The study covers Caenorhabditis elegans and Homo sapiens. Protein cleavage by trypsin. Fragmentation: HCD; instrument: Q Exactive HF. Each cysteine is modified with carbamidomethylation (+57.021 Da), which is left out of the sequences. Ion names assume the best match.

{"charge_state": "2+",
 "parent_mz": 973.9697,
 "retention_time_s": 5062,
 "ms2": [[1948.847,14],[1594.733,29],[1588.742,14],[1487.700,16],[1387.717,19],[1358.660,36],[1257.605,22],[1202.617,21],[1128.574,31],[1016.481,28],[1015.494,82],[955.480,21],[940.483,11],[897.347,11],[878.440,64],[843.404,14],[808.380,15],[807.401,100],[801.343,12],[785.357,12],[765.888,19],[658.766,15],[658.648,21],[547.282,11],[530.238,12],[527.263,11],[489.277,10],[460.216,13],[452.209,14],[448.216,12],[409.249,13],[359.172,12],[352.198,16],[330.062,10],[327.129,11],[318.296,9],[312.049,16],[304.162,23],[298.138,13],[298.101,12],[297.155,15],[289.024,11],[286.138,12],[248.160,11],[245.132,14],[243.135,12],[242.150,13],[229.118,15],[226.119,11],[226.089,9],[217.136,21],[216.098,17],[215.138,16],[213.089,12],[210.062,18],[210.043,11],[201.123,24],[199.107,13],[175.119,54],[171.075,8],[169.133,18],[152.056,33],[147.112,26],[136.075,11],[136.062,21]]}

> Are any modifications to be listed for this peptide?
No, nothing to report.

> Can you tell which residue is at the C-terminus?
Arginine, R.

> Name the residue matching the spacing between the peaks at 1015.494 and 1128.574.
A residue mass of 113.084, that of leucine or isoleucine (L/I), matches the observed gap of 113.080.

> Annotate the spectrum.
175.119 is y1, 304.162 is y2, 448.216 is y4, 547.282 is y5, 807.401 is y7, 878.440 is y8, 1015.494 is y9, 1128.574 is y10, 1257.605 is y11, 1358.660 is y12, 1487.700 is y13, 1588.742 is y14, 245.132 is b2, 359.172 is b3, 460.216 is b4, 843.404 is y15-NH3²⁺, 801.343 is b7-H2O, 785.357 is b14-NH3²⁺, 217.136 is a2, 215.138 is int. EI-CO, 216.098 is int. NT, 243.135 is int. EI, 136.075 is Y immonium

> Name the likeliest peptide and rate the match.
IMNTETEIHAPYVSGER, probability 99%

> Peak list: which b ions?
b2, b3 and b4.